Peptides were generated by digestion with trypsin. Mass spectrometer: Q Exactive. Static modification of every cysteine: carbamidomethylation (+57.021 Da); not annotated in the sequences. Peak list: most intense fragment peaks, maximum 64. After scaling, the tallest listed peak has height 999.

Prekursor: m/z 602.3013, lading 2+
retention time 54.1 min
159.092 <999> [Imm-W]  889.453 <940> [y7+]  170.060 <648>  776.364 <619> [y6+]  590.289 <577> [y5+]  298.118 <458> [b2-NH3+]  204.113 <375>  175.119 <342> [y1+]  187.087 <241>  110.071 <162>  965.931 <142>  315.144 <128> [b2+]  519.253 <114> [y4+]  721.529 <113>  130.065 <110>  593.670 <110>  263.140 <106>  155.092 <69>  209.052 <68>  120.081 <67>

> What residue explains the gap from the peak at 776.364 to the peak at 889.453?
Gap of 113.089 observed, consistent with residue mass 113.084 for leucine or isoleucine (L/I).

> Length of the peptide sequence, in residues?
9 residues.

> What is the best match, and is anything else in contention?
WQLWASEQR
Confidence: firm
Other contenders: n/a

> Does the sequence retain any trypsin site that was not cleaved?
None.

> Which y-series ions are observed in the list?
y1, y4, y5, y6 and y7.